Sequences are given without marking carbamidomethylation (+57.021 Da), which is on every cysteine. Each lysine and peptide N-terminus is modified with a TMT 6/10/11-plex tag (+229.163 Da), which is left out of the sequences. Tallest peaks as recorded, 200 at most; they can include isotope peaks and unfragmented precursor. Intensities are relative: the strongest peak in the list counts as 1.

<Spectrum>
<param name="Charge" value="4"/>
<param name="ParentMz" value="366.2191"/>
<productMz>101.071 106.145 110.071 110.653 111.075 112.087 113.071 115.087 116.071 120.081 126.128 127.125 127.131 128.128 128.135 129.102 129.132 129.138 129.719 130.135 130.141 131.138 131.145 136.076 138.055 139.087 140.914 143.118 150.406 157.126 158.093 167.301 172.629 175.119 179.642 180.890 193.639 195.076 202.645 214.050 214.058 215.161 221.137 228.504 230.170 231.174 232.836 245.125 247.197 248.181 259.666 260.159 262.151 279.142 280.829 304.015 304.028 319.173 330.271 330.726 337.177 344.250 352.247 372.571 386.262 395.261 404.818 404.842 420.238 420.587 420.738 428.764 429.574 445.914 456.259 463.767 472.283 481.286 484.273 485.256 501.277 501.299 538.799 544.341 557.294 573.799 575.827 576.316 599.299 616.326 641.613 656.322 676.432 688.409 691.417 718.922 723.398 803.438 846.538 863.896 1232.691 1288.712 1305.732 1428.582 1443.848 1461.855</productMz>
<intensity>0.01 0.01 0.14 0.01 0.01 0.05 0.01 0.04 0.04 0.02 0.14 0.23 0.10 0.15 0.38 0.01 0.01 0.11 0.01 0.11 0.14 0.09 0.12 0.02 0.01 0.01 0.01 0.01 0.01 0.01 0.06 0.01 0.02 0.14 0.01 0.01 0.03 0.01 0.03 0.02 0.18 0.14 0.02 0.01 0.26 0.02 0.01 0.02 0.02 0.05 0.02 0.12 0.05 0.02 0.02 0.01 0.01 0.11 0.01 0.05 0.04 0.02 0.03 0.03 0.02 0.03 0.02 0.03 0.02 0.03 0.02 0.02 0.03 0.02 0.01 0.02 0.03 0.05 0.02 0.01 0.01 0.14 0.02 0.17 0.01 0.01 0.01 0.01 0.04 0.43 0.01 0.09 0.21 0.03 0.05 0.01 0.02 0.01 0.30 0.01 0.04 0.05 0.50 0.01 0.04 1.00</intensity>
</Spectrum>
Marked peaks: 175.119: y1; 262.151: y2; 319.173: y3; 676.432: y4; 395.261: y5++; 846.538: y6; 481.286: y7++; 538.799: y8++; 193.639: b1++; 501.299: b2; 616.326: b3; 337.177: b4++; 158.093: y1-NH3; 245.125: y2-NH3; 472.283: y7-H2O++; 484.273: b2-NH3; 599.299: b3-NH3; 656.322: b4-NH3; 1461.855: prec; 112.087: imm R-NH3; 230.170: intact tag; 126.128: reporter; 127.125: reporter; 127.131: reporter; 128.128: reporter; 128.135: reporter; 129.132: reporter; 129.138: reporter; 130.135: reporter; 130.141: reporter; 131.138: reporter; 131.145: reporter; 231.174: intact tag isotope
Sequence: RDDGLKGSR
Probability correct: 0.99
Not ruled out: none in contention
Mods: only the fixed ones | Chemical formula: C55[13C]8H110N18[15N]2O19 | Mass error: +0.5 ppm | Explained intensity: 65% | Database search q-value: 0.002 | Source protein: NEDD8-conjugating enzyme UBE2F (UBE2F, Q969M7) | Protein positions: 10-18 | Taxon: Homo sapiens | Precursor neutral mass: 1460.847 Da | Order not fixed by the main ion series: none

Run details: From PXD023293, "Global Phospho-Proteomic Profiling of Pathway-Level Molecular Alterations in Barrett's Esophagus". Sampled organism(s): Homo sapiens. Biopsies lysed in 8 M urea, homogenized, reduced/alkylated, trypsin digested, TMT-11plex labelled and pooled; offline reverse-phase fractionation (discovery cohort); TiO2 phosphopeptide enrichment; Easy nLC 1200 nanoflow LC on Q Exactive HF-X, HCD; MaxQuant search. Experimental condition: material: esophageal biopsy; multiplexed: Barrett's esophagus, paired adjacent normal and non-Barrett's control biopsies. The protease here was trypsin. Measurements were performed with Q Exactive HF-X as the instrument. These are deconvoluted peaks, so an ion of higher charge, the precursor included, can appear at its 1+ m/z.